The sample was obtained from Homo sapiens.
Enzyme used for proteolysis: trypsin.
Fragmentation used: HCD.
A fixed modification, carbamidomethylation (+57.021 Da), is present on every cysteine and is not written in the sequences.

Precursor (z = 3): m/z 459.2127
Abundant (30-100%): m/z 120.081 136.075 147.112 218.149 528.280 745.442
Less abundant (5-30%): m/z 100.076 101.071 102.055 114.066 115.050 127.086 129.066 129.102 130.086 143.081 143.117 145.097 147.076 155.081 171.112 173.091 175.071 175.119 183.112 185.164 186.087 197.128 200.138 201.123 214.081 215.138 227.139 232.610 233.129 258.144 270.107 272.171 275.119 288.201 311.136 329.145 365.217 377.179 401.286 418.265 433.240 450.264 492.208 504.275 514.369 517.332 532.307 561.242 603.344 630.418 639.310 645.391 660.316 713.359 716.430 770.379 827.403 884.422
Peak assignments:
147.112  y1
218.149  y2
365.217  y3
183.112  y3++
528.280  y4
713.359  y6
770.379  y7
827.403  y8
884.422  y9
175.071  b2
329.145  b4
492.208  b5
129.102  y1-H2O
130.086  y1-NH3
200.138  y2-H2O
201.123  y2-NH3
639.310  y5-NH3
377.179  y7-NH3++
214.081  b3-H2O
311.136  b4-H2O
147.076  a2
115.050  internal GG
127.086  internal GP-CO
155.081  internal GP
186.087  internal GQ
101.071  imm. Q
120.081  imm. F
136.075  imm. Y
Possible sequences:
* SSGPYGGGGQYFAK: 99%
Mods: none
Formula: C62H86N16O20
Monoisotopic mass: 1374.6204 Da
Backbone bonds with an ion: 10 of 13
Observed mass: 1374.616 Da
Order not fixed by the main ion series: G3-P4, G9-Q10